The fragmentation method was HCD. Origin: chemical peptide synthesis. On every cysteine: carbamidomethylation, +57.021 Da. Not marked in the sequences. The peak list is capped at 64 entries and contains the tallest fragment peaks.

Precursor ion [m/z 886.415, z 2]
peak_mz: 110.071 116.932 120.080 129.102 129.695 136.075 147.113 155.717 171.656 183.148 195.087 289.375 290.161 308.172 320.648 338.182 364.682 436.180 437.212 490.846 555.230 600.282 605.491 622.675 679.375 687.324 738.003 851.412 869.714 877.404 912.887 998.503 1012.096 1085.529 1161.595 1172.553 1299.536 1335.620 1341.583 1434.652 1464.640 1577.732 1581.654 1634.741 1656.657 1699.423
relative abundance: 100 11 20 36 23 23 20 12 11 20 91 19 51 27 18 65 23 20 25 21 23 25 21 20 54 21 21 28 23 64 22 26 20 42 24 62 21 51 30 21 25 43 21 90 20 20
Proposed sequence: HGLEYSSFGDVLEYR
Confidence in the match: 0.99
Alternatives: nothing close
Modified residues: none
Calculated mass: 1770.8213 Da
Explained intensity: 63%
Bonds covered: 10 of 14
Explained peaks: 338.182 is y2 | 679.375 is y5 | 851.412 is y7 | 998.503 is y8 | 1085.529 is y9 | 1172.553 is y10 | 1335.620 is y11 | 1464.640 is y12 | 1577.732 is y13 | 1634.741 is y14 | 195.087 is b2 | 308.172 is b3 | 437.212 is b4 | 600.282 is b5 | 1434.652 is b13 | 290.161 is b3-H2O | 877.404 is prec-H2O^2 | 110.071 is immonium H | 120.080 is immonium F | 136.075 is immonium Y